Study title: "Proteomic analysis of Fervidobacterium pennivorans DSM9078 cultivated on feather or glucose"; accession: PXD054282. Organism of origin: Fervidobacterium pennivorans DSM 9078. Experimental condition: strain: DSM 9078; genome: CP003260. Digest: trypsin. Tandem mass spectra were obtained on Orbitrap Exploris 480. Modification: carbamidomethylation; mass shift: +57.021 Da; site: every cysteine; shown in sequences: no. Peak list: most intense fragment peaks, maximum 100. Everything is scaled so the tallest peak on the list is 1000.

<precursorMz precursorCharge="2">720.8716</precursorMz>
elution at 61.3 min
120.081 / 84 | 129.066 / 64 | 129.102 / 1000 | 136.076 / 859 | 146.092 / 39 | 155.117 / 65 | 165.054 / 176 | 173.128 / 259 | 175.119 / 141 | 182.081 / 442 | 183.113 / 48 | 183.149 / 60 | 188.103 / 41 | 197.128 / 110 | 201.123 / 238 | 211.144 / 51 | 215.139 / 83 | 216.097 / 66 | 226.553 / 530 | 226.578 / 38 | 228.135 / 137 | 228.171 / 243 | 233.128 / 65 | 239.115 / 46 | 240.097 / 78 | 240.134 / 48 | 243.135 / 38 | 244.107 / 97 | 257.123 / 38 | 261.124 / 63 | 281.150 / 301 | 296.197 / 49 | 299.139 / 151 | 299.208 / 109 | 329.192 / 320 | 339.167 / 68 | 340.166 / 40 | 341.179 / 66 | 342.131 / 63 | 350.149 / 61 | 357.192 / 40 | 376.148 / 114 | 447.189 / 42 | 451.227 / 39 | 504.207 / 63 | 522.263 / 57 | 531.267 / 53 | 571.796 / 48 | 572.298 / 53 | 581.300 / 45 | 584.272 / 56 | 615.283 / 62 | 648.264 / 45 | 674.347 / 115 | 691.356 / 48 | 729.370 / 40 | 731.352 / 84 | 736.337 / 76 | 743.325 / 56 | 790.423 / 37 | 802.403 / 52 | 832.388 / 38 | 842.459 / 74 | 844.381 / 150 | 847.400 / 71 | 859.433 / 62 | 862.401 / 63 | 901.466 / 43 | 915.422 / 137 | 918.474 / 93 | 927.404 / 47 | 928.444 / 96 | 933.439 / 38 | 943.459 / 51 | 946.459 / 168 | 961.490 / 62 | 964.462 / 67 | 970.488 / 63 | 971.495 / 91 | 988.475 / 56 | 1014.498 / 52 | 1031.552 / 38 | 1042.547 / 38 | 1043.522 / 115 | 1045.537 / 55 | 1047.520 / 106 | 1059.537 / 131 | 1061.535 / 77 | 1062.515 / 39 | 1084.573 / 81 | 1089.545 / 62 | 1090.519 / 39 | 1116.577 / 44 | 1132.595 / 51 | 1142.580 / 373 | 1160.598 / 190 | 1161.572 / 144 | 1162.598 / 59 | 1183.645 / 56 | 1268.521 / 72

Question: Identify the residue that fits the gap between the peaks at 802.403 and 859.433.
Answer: The gap is 57.030, which matches glycine (G), residue mass 57.021.

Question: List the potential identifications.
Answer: VKAPYDGAGSLTVY (0.99)

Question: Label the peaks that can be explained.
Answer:
136.076 Y immonium
182.081 y1
211.144 b2-17
216.097 AGS internal
228.171 b2
281.150 y2
299.208 b3
376.148 PYD internal
447.189 APYD internal
504.207 PYDGA internal
571.796 b12-18(2+)
572.298 b12-17(2+)
674.347 b6
802.403 b8
859.433 b9
928.444 b10-18
946.459 b10
1031.552 a11
1059.537 b11
1132.595 a12
1142.580 b12-18
1160.598 b12